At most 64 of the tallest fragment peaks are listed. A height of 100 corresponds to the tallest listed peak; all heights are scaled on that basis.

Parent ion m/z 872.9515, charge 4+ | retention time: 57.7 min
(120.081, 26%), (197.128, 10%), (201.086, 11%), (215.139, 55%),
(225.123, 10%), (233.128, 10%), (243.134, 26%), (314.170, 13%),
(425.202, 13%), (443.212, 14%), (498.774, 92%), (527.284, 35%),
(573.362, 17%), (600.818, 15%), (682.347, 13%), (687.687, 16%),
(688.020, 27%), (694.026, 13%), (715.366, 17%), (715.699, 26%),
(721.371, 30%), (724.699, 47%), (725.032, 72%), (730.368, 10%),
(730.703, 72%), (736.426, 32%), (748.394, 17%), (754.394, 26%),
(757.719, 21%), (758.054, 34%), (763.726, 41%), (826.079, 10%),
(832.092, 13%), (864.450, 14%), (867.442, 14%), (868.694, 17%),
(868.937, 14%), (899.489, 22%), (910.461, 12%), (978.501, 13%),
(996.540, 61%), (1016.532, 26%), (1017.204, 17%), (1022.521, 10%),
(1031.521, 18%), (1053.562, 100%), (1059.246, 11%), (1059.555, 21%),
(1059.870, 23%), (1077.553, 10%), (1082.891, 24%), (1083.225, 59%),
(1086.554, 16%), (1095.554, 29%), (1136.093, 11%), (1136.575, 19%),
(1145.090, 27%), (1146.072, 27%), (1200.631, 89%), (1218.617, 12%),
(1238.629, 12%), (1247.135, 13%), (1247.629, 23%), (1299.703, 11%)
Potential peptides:
  ELAELGWKFLNLMHHNQQVFGPYYAEILK [90%]
Modified residues: none; Formula: C165H242N40O42S; Calculated mass: 3487.7751 Da; Precursor error: +0.5 ppm; Bond coverage: 13 of 28; Order not shown by the fragments: E1-L2, G6-H15, N16-Q17, A25-K29
Fragment assignments:
(120.081, 26%) imm(F), (197.128, 10%) unknown, (201.086, 11%) internal AE, (215.139, 55%) a2,
(225.123, 10%) b2-H2O, (233.128, 10%) unknown, (243.134, 26%) b2, (314.170, 13%) b3,
(425.202, 13%) b4-H2O, (443.212, 14%) b4, (498.774, 92%) y8++, (527.284, 35%) y9++,
(573.362, 17%) y5, (600.818, 15%) y10++, (682.347, 13%) unknown, (687.687, 16%) unknown,
(688.020, 27%) b17+++, (694.026, 13%) unknown, (715.366, 17%) unknown, (715.699, 26%) unknown,
(721.371, 30%) unknown, (724.699, 47%) unknown, (725.032, 72%) unknown, (730.368, 10%) unknown,
(730.703, 72%) b18+++, (736.426, 32%) y6, (748.394, 17%) unknown, (754.394, 26%) unknown,
(757.719, 21%) unknown, (758.054, 34%) unknown, (763.726, 41%) b19+++, (826.079, 10%) unknown,
(832.092, 13%) unknown, (864.450, 14%) unknown, (867.442, 14%) unknown, (868.694, 17%) parent-NH3++++,
(868.937, 14%) parent-NH3++++ isotope, (899.489, 22%) y7, (910.461, 12%) b15++, (978.501, 13%) y24+++,
(996.540, 61%) y8, (1016.532, 26%) unknown, (1017.204, 17%) unknown, (1022.521, 10%) b17-H2O++,
(1031.521, 18%) b17++, (1053.562, 100%) y9, (1059.246, 11%) unknown, (1059.555, 21%) unknown,
(1059.870, 23%) unknown, (1077.553, 10%) unknown, (1082.891, 24%) y27+++, (1083.225, 59%) y27+++ isotope,
(1086.554, 16%) b18-H2O++, (1095.554, 29%) b18++, (1136.093, 11%) unknown, (1136.575, 19%) b19-NH3++,
(1145.090, 27%) b19++, (1146.072, 27%) unknown, (1200.631, 89%) y10, (1218.617, 12%) b20++,
(1238.629, 12%) b21-NH3++, (1247.135, 13%) b21++, (1247.629, 23%) b21++ isotope, (1299.703, 11%) y11

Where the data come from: Sample conditions: run type: standard. Fragmentation was done with HCD. No biological sample was used; the peptides were synthesised.